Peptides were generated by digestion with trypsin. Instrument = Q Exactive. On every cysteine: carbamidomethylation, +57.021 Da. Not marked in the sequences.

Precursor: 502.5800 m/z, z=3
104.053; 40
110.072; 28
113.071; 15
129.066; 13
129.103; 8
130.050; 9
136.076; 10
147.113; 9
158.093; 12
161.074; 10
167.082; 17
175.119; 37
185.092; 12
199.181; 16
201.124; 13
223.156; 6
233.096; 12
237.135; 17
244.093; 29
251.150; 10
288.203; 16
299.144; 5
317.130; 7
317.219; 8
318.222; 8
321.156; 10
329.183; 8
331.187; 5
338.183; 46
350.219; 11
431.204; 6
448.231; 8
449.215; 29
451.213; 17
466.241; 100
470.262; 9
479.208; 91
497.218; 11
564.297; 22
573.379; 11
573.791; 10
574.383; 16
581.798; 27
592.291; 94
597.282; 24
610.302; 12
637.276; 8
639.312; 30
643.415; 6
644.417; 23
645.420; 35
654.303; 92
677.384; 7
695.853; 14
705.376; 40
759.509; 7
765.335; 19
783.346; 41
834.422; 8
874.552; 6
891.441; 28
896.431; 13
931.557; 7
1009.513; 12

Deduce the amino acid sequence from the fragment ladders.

The precursor ion at m/z 502.5800 carries charge 3+, so its neutral mass is 1504.718 Da.

Reading from the C-terminal end, the y series starts at water plus a proton (19.018):
y1 175.119: +156.101 = R
y2 338.183: +163.064 = Y
y3 466.241: +128.058 = Q
y4 597.282: +131.041 = M
y5 654.303: +57.021 = G
y6 783.346: +129.043 = E
y7 896.431: +113.085 = L/I
y8 1009.513: +113.082 = L/I
From the final y ion to the whole peptide (MH+): 496.21 = a gap that this step does not resolve

b ladder, read from the N-terminal end, beginning with a proton (1.007):
b(n) 497.218: +496.211 = a gap that this step does not resolve
b(n) 610.302: +113.084 = L/I

So far the sequence reads [gap 496.211]LLEGMQYR, with masses in place of the unread parts. L stands for leucine or isoleucine, which have the same mass.

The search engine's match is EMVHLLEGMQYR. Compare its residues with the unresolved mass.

The gap of 496.211 is EMVH, calculated 496.210.
Whole peptide: calculated 1504.717 Da, measured 1504.718.

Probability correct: 0.99
Matched peaks: 104.05 Imm-M, 110.07 Imm-H, 136.08 Imm-Y, 158.09 y1-17, 175.12 y1, 223.16 int. HL-28, 233.10 a2, 237.14 int. VH, 251.15 int. HL, 299.14 y4^2, 317.13 int. GMQ, 321.16 y2-17, 338.18 y2, 350.22 int. VHL, 448.23 y3-18, 449.22 y3-17, 466.24 y3, 479.21 b4-18, 497.22 b4, 573.79 y9^2, 592.29 b5-18, 597.28 y4, 610.30 b5, 637.28 y5-17, 654.30 y5, 705.38 b6-18, 765.34 y6-18, 783.35 y6, 834.42 b7-18, 891.44 b8-18, 896.43 y7, 1009.51 y8